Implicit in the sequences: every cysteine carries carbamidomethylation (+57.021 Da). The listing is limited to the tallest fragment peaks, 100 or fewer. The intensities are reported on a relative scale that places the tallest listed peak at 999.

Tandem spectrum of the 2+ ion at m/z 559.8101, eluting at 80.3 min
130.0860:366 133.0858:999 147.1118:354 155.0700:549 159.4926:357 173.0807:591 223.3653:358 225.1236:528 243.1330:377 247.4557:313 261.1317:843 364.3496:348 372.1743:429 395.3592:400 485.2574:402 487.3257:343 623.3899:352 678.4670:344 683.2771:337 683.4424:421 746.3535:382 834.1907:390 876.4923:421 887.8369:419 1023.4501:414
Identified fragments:
- y1+, 147.1118
- y4+, 487.3257
- y7+, 876.4923
- b2+, 243.1330
- b3+, 372.1743
- b4+, 485.2574
- y1-NH3+, 130.0860
- y6-CH4SO+, 683.4424
- b2-H2O+, 225.1236
Rank 1: [Formyl]-ITELM[Oxidation]QVLK (90%)
Modifications: formylation on the N-terminus and oxidation on M5
Formula: C49H87N11O16S
Monoisotopic mass: 1117.6053 Da
Cleavages seen: 5 of 8
Protein's organism: Mus musculus
Observed mass: 1117.606 Da

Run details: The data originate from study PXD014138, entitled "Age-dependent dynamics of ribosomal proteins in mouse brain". Source species: Mus musculus. Ribosome-enriched fractions briefly run into 1D SDS gel, reduced (DTT), alkylated (iodoacetamide), in-gel trypsin digested; nano-LC on 500 mm x 75 µm C18 column (Ultimate 3000) with Orbitrap Fusion, DDA and DIA acquisition. Recorded for this sample: strain: CD-1 IGS. The digesting enzyme was trypsin. The instrument was Orbitrap Fusion.